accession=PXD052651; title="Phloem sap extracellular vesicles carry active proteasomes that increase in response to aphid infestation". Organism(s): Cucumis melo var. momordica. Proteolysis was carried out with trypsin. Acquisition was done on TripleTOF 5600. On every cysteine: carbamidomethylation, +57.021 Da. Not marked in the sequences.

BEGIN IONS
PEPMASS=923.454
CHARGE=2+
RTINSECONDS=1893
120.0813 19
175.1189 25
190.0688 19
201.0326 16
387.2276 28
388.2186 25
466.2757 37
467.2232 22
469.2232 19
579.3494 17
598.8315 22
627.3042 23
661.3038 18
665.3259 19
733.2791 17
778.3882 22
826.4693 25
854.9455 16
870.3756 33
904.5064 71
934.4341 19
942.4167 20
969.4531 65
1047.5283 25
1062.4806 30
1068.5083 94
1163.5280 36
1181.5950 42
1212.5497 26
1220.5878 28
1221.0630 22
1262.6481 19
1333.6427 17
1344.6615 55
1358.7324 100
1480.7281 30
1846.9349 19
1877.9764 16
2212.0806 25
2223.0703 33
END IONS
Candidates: {"VVSSEYLVVNEGTMYR": "confident, 99%"}
Mods: none
Elemental formula: C81H128N20O27S
Share of listed intensity explained: 33%
Cleavages seen: 8 of 15
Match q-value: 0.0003
From protein: Cysteine proteinase inhibitor 5-like (E5676_scaffold48614G00010, A0A5A7UB42)
Observed mass: 1844.893 Da
Assigned peaks: 175.1189 [y1 +R]; 469.2232 [y3 +MY]; 627.3042 [y5 +GT]; 870.3756 [y7 +NE]; 969.4531 [y8 +V]; 1068.5083 [y9 +V]; 1181.5950 [y10 +L]; 1344.6615 [y11 +Y]; 665.3259 [b6]; 778.3882 [b7 +L]